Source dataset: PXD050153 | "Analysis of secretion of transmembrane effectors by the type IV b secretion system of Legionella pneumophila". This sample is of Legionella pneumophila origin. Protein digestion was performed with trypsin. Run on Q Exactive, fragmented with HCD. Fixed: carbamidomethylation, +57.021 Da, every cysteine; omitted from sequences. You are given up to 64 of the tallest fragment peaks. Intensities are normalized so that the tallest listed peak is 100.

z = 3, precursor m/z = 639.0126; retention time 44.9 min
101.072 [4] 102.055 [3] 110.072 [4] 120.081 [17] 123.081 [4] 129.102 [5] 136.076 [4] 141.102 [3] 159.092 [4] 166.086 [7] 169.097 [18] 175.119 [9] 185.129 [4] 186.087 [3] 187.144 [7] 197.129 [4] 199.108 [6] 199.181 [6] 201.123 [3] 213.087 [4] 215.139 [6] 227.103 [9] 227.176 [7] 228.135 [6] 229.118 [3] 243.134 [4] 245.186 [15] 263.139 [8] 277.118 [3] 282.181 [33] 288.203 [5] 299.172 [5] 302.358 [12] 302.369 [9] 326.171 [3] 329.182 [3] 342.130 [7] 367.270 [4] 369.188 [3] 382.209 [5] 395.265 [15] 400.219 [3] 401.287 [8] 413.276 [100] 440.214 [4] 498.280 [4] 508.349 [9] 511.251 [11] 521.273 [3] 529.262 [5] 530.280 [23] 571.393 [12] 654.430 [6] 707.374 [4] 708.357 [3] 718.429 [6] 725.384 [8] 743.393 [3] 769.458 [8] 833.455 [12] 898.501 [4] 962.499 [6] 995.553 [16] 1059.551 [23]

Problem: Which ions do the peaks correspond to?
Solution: {"y1 +R": 175.119, "y2 +I": 288.203, "y3 +I": 401.287, "y5 +GL": 571.393, "y6 +M[+15.9949]": 718.429, "y7 +D": 833.455, "y8 +E": 962.499, "y9 +P": 1059.551, "y9++": 530.280, "b5": 529.262, "b7 +LT": 743.393, "y6-CH4SO": 654.430, "y7-CH4SO": 769.458, "y8-CH4SO": 898.501, "y9-CH4SO": 995.553, "y9-CH4SO++": 498.280, "y9-H2O++": 521.273, "b2-H2O": 213.087, "b3-H2O": 326.171, "b4-H2O": 440.214, "b5-H2O": 511.251, "b7-H2O": 725.384, "a1": 102.055, "int. LNA": 299.172, "int. TLN": 329.182, "int. PED": 342.130, "int. TLNA": 400.219}

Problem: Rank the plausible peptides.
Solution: ETLNALTLPEDM[+15.9949]GLIIR
Match probability: 99%
Not ruled out: nothing close

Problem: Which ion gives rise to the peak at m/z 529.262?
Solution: Assignment for m/z 529.262: b5, i.e. the first 5 residues (ETLNA), charge 1+.

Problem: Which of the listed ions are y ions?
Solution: y1, y2, y3, y5, y6, y7, y8 and y9.

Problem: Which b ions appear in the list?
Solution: b5 and b7.

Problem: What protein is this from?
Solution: Ribonuclease G (C3928_11690, A0A2S6EX17), residues 159 to 175 (other genes whose proteins hold it: 5).